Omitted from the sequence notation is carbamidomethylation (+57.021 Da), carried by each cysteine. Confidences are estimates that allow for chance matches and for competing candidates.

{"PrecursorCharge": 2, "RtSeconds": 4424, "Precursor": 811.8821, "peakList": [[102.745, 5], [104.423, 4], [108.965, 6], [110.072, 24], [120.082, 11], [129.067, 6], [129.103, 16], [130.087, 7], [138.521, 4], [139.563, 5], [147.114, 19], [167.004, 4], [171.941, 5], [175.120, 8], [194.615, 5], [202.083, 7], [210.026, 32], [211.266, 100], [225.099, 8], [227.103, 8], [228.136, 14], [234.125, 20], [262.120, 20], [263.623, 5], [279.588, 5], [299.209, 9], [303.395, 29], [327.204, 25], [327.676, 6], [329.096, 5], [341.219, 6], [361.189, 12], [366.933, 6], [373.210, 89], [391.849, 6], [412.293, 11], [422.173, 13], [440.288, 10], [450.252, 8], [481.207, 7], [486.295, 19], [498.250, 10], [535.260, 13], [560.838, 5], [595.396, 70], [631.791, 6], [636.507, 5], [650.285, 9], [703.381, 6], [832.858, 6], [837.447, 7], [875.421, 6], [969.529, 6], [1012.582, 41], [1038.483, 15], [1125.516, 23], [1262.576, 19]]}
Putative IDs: {"NFVHSTSTVDICDK": "very high, 99%"}
Modified residues: only the fixed ones
Elemental formula: C68H107N19O25S
Calculated mass: 1621.7406 Da
Precursor error: +5.6 ppm
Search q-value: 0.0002
Species: Drosophila melanogaster
Measured neutral mass: 1621.750 Da
Fragment assignments: 147.114 y1 | 422.173 y3 | 535.260 y4 | 650.285 y5 | 1038.483 y9 | 1125.516 y10 | 1262.576 y11 | 631.791 y11(2+) | 262.120 b2 | 361.189 b3 | 498.250 b4 | 129.103 y1-H2O | 130.087 y1-NH3 | 234.125 a2 | 110.072 immonium H | 120.082 immonium F

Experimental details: The sample was sourced from Drosophila melanogaster. The peptides come from proteins digested with trypsin. Fragment ions were generated by HCD.